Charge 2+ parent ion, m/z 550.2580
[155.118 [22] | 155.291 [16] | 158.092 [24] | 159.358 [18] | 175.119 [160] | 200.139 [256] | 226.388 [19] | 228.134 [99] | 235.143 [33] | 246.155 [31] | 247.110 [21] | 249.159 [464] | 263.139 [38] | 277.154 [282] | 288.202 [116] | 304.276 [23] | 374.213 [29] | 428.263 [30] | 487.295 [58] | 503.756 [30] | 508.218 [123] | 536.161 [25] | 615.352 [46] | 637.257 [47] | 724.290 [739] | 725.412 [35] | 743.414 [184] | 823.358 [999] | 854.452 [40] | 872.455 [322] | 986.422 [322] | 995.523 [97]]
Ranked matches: {"IYVSESMDR": "99%"}
Modifications: none
Molecular formula: C46H74N12O17S
Monoisotopic mass: 1098.5016 Da
Mass error: -0.1 ppm
Backbone bonds with an ion: 6 of 8
From protein: Desmoglein-2 (DSG2, Q14126)
Residues: 395-403
Organism: Homo sapiens
Neutral mass: 1098.501 Da
Termini: one end was not made by the enzyme
Order not shown by the fragments: S6-D8
Fragment annotation: {"y1-NH3": 158.092, "y1": 175.119, "int. YV-CO": 235.143, "a2": 249.159, "int. YV": 263.139, "b2": 277.154, "y4": 508.218, "y5": 637.257, "y6": 724.290, "y7": 823.358, "y8": 986.422}

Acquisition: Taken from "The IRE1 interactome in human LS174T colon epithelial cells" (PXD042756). Organism: Homo sapiens. Sample details: strain: LS174T; material: colon epithelial cell line. The protein sample was treated with trypsin for digestion. Measured on Q Exactive. The peak lists were processed by MaxQuant, which moves fragments of known charge to their 1+ m/z.